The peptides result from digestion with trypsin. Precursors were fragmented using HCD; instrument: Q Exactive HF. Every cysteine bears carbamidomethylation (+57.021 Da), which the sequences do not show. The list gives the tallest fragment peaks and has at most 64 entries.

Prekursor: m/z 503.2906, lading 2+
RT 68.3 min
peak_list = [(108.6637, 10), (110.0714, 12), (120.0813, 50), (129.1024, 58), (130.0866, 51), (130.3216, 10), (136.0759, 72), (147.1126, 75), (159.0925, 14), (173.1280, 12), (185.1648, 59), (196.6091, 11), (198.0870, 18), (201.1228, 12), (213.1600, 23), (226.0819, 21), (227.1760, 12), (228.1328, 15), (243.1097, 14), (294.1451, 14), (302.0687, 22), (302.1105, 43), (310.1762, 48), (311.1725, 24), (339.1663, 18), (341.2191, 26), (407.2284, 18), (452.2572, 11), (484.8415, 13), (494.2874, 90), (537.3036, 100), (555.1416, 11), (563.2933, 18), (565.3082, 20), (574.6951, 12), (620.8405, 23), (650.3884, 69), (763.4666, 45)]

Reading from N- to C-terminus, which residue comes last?
Lysine (K)

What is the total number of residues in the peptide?
It contains 8 residues.

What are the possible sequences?
QNIINLYK
Reliability: firm, 99%
Next best: none in contention

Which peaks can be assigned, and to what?
129.1024 -> y1-H2O; 130.0866 -> y1-NH3; 136.0759 -> imm. Y; 147.1126 -> y1; 226.0819 -> b2-NH3; 227.1760 -> internal-II; 228.1328 -> internal-NI; 243.1097 -> b2; 310.1762 -> y2; 339.1663 -> b3-NH3; 341.2191 -> internal-NII; 494.2874 -> precursor-H2O++; 537.3036 -> y4; 565.3082 -> b5-H2O; 650.3884 -> y5; 763.4666 -> y6

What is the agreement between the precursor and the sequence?
Computed m/z 503.2900, giving +1.2 ppm error.

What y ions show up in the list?
y1, y2, y4, y5 and y6.